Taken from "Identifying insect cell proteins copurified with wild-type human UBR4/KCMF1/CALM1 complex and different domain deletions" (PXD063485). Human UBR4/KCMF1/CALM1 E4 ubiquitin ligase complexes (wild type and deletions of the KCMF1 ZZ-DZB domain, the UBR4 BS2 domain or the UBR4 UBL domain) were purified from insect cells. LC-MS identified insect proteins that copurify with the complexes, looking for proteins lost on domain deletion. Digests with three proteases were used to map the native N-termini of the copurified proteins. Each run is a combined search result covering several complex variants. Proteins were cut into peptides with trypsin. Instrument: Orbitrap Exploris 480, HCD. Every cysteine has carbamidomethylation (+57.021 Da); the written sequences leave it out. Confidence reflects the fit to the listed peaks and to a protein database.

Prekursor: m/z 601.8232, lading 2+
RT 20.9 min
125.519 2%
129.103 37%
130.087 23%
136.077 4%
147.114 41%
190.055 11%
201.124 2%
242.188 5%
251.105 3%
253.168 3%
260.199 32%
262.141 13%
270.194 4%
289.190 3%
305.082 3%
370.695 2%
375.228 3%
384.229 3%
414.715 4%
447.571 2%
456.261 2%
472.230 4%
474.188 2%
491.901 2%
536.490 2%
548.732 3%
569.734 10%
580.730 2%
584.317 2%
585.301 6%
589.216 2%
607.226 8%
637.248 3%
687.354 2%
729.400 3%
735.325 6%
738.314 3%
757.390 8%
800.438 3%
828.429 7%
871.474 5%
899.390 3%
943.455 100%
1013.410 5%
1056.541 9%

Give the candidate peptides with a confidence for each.
LRGEETAADIK (confidence 99%)

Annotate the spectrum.
y1-H2O: 129.10
y1-NH3: 130.09
y1: 147.11
y2-H2O: 242.19
b2-NH3: 253.17
y2: 260.20
b2: 270.19
y3: 375.23
b8^2: 414.72
b4: 456.26
b9^2: 472.23
b5: 585.30
b7: 757.39
b8: 828.43
b9: 943.46
b10: 1056.54